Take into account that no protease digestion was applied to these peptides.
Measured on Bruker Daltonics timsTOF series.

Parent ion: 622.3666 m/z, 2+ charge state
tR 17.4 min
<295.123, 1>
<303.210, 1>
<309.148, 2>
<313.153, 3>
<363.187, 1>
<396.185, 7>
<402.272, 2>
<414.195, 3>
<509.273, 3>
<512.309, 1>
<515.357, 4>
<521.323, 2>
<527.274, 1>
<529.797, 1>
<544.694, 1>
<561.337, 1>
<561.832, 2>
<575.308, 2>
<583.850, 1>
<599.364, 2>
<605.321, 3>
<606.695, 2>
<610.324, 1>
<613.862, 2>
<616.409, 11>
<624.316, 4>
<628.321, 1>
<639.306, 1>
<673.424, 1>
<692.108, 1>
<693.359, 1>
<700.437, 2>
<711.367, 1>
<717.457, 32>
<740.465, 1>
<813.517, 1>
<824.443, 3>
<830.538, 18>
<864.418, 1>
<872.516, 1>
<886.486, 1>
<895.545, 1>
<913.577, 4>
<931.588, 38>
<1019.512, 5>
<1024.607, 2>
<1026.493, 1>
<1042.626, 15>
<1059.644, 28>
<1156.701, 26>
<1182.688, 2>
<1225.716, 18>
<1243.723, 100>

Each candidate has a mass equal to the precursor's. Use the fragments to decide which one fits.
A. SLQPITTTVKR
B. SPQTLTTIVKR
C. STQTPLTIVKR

B fits best. Matched ions (b and y): 3 for A, 13 for B and 6 for C.

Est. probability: 99%
Assigned peaks:
1243.72 p
931.59 y(8)
717.46 y(6)
1059.64 y(9)
1156.70 y(10)
830.54 y(7)
1042.63 y(9)-NH3
616.41 y(5)
396.19 b(4)-H2O
913.58 y(8)-H2O
515.36 y(4)
414.20 b(4)
313.15 b(3)
824.44 b(8)-H2O
509.27 b(5)-H2O
700.44 y(6)-NH3
402.27 y(3)
521.32 y(9)-H2O++
613.86 p-NH3++
527.27 b(5)
711.37 b(7)-H2O
610.32 b(6)-H2O
628.32 b(6)
303.21 y(2)
813.52 y(7)-NH3